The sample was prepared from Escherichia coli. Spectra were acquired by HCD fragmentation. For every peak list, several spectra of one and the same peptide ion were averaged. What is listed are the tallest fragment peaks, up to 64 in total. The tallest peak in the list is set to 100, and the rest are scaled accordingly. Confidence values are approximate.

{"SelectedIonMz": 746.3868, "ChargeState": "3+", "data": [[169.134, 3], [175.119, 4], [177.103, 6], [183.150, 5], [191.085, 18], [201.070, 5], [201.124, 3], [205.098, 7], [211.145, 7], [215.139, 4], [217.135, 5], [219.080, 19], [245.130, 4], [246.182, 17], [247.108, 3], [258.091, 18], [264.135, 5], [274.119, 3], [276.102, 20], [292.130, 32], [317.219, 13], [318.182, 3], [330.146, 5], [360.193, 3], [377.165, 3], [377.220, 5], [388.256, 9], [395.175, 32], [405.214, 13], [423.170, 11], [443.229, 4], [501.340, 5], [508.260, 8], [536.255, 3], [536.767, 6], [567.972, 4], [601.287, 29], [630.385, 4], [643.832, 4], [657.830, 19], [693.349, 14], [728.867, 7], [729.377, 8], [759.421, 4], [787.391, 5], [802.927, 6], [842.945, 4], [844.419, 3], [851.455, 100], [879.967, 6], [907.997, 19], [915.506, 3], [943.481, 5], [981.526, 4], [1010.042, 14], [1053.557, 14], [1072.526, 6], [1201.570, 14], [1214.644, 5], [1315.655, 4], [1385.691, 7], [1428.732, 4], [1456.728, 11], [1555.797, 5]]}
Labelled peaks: internal GF-CO 177.103; internal LP-CO 183.150; a2 191.085; b2-H2O 201.070; internal GF 205.098; internal LP 211.145; internal PF-CO 217.135; b2 219.080; internal PF 245.130; y2 246.182; b3-H2O 258.091; internal SGF-H2O 274.119; b3 276.102; internal SGF 292.130; y3 317.219; internal GFL 318.182; y4 388.256; a4 395.175; internal SGFL 405.214; b4 423.170; y5 501.340; a5 508.260; b5 536.255; y6 630.385; y7 759.421; y15++ 802.927; y16-NH3++ 842.945; y16++ 851.455; y17++ 907.997; y18++ 981.526; y19++ 1010.042; y20++ 1053.557; y12 1214.644
Peptide: MSGFLPFSRPAMGVEELAAVK
Assignment confidence: very high, 99%
Close rivals: -
Molecular formula: C101H161N25O28S2
Intensity explained: 68%
Residues the ladder does not order: F7-R9, P10-V14, V20-K21